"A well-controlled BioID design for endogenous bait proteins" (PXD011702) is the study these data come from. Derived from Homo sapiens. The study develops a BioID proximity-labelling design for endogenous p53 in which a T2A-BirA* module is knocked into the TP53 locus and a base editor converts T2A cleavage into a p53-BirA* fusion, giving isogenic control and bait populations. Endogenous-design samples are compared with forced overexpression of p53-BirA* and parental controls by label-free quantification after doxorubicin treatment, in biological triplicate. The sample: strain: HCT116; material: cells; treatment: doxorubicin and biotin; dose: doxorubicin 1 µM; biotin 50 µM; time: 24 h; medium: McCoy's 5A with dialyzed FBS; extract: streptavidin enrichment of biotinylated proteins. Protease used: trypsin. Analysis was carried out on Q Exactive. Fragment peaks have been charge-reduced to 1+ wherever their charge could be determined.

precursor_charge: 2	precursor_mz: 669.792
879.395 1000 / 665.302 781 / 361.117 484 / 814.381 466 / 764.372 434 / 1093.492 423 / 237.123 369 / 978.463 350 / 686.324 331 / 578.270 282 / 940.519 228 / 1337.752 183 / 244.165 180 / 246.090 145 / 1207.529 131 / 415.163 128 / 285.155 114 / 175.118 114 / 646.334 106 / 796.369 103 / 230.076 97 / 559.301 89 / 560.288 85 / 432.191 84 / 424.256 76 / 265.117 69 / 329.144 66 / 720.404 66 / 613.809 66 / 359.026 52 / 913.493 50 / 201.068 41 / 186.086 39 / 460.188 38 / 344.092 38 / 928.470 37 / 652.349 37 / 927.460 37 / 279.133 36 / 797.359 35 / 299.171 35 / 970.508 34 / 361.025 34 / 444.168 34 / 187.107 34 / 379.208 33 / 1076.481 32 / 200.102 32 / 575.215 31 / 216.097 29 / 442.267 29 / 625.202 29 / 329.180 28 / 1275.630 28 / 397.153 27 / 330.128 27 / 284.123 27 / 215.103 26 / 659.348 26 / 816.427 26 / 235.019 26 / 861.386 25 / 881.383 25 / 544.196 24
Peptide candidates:
#1 MNDVDVSGTMNR [confident, 99%]
PTMs: none
Calculated mass: 1337.5704 Da
Intensity explained: 57%
Cleavages seen: 8 of 11
Protein match: Heat shock 70 kDa protein 4 (HSPA4, P34932)
Neutral mass: 1337.569 Da
Termini: one end was not made by the enzyme
Residues the ladder does not order: G8-N11
Matched peaks: y1 = 175.12 | y5 = 578.27 | y6 = 665.30 | y7 = 764.37 | y8 = 879.40 | y9 = 978.46 | y10 = 1093.49 | y11 = 1207.53 | b2 = 246.09 | b3 = 361.12 | b4 = 460.19 | b5 = 575.22 | y8-H2O = 861.39 | y10-NH3 = 1076.48 | b3-NH3 = 344.09 | a4 = 432.19 | VS internal = 187.11 | DV internal = 215.10 | ND internal = 230.08 | NDV internal = 329.14 | DVD internal = 330.13 | NDVD internal = 444.17